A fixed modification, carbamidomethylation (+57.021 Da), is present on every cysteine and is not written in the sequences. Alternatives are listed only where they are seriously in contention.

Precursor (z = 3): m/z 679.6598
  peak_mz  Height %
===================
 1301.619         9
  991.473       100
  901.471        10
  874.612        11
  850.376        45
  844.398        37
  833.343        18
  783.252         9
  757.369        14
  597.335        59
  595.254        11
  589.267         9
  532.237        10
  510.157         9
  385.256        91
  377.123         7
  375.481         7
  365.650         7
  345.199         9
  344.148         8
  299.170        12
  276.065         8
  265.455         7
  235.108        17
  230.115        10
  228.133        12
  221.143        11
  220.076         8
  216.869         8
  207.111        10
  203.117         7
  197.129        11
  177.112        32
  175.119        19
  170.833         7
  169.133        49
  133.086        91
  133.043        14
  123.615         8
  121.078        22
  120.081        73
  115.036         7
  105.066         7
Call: FSDCILNPVFSCPDPIR [99%]
Formula: C90H137N23O27S2
Monoisotopic mass: 2035.9496 Da
Precursor error: +3.9 ppm
Matched intensity: 65%
Backbone bonds with an ion: 10 of 16
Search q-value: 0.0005
Protein match: glutamine synthetase (LOC112272978, A0A2K1IW72)
Residues: 141-157
Organism: Physcomitrium patens
Precursor neutral mass: 2035.958 Da
Order not shown by the fragments: F1-S2, D3-C4, P8-V9, P13-D14, P15-I16
Fragment matches: 120.081 (Imm-F), 133.043 (Imm-C(cam)), 169.133 (internal PV-CO), 175.119 (y1), 197.129 (internal PV), 207.111 (a2), 228.133 (internal LN), 235.108 (b2), 276.065 (internal DC), 299.170 (y5++), 385.256 (y3), 510.157 (b4), 597.335 (y5), 757.369 (y6), 833.343 (b7-NH3), 844.398 (y7), 850.376 (b7), 991.473 (y8), 1301.619 (y11)

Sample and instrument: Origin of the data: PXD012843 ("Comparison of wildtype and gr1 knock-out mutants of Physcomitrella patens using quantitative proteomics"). Sample source (organism): Physcomitrium patens. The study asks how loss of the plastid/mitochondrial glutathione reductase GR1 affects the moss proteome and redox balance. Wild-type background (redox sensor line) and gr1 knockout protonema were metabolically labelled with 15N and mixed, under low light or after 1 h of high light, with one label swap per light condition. Experimental condition: material: protonema; treatment: high light; time: 1 h; mixed genotypes: wild type background (plastid roGFP2 sensor line) and gr1 knockout. Proteolysis: trypsin. These are HCD spectra acquired on Q Exactive.